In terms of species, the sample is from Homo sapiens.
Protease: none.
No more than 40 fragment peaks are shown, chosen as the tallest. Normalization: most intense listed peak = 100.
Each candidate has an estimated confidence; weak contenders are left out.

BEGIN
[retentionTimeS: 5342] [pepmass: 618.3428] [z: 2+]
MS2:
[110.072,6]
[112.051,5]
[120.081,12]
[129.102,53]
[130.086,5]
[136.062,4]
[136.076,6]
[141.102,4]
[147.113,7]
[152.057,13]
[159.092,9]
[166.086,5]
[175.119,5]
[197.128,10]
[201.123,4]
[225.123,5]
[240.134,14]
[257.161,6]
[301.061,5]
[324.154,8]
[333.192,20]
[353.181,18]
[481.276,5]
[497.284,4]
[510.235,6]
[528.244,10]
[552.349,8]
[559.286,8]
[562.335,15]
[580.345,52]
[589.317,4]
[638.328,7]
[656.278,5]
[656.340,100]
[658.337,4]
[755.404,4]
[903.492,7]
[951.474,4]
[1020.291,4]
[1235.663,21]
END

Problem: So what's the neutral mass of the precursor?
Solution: 1234.671 Da, found by subtracting 1.00728 from the m/z and multiplying the difference by 2.

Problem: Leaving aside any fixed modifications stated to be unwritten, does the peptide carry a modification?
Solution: Yes, it has cyclisation to pyroglutamate on the N-terminus.

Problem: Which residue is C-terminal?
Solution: It is lysine (K).

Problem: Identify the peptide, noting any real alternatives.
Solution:
* [-17.0265]-QLQKVPPEWK | firm, 99%

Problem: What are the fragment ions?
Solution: 147.113 [y1] | 333.192 [y2] | 559.286 [y4] | 656.340 [y5] | 755.404 [y6] | 225.123 [b2] | 353.181 [b3] | 481.276 [b4] | 580.345 [b5] | 903.492 [b8] | 129.102 [y1-18] | 130.086 [y1-17] | 638.328 [y5-18] | 497.284 [y8-18^2] | 562.335 [b5-18] | 197.128 [a2] | 552.349 [a5] | 257.161 [internal QK] | 324.154 [internal PPE] | 510.235 [internal PPEW] | 159.092 [imm(W)]